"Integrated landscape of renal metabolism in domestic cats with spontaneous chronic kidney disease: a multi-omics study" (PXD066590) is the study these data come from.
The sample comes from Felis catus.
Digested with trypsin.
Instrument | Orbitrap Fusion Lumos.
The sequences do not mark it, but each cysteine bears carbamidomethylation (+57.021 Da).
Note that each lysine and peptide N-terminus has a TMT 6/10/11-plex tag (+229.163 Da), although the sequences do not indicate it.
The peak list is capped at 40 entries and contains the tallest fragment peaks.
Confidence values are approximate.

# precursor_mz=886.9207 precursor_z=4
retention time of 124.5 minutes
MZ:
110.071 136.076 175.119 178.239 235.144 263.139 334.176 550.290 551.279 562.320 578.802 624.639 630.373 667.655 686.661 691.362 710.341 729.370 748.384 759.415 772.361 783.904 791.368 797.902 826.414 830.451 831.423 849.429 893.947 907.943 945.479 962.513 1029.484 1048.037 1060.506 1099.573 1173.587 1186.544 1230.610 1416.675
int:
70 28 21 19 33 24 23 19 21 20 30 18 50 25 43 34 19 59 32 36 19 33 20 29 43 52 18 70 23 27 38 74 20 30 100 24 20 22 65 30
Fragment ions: y1 (175.119); y5 (630.373); y6 (759.415); y7 (830.451); y8 (945.479); y9 (1060.506); y10 (1173.587); y11 (1230.610); y13 (1416.675); b4 (562.320); b5 (691.362); b6 (748.384); b7 (849.429); b8 (962.513); b9 (1099.573); b9(2+) (550.290); b10(2+) (578.802); b13(2+) (729.370); b14(2+) (797.902); b15(2+) (826.414); b15(3+) (551.279); b16(2+) (907.943); b17(3+) (624.639); b18(3+) (667.655); b19(2+) (1029.484); b19(3+) (686.661); b20(3+) (710.341); b22(3+) (772.361); b23(2+) (1186.544); b23(3+) (791.368); b7-H2O (831.423); immonium H (110.071); immonium Y (136.076)
Plausible peptides: {"GGAFEGTLHGPFGHGYGEGAGEGIDDAEWVVAR": "confident"}
Elemental formula: C155[13C]4H227N42[15N]O50
Theoretical neutral mass: 3543.6646 Da
Explained intensity: 87%
Bond coverage: 23 of 32
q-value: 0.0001
Protein: EH domain containing 3 (EHD3, A0ABI7WSP7)
Position in protein: 411-443
Protein's organism: Felis catus